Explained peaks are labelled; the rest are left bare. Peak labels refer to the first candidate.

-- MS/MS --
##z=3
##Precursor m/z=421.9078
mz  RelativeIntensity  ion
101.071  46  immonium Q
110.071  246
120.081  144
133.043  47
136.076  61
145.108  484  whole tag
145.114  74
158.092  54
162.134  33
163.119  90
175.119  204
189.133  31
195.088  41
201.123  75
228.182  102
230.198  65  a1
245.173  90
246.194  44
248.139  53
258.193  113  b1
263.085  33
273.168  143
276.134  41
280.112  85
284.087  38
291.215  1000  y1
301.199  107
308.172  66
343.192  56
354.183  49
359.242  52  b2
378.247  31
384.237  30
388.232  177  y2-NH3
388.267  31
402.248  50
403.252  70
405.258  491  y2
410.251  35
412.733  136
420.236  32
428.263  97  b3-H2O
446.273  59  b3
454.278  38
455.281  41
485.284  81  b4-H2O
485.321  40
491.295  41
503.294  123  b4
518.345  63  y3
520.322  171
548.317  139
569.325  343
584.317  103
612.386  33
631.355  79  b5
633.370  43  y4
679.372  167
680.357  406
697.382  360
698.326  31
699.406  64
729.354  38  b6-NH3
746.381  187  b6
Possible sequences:
- [iTRAQ4plex]-LTSGQDINK[iTRAQ4plex] (0.99)
Mods: an iTRAQ 4-plex tag on the N-terminus and an iTRAQ 4-plex tag on K9
Elemental formula: C48[13C]6H94N14[15N]2O18
Calculated monoisotopic mass: 1262.7074 Da
Precursor mass error: -4.6 ppm
Bonds covered: 8 of 8
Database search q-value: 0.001
Protein: Beta-galactosidase (Gm1110, Q0Q237)
Protein positions: 498-506
Taxon: Mus musculus

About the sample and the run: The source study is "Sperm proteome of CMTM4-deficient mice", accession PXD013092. Organism(s): Mus musculus. The sample: material: sperm; itraq mix: Cmtm4 knockout and wild type. Peptides were produced with trypsin as the protease. The instrument was Q Exactive.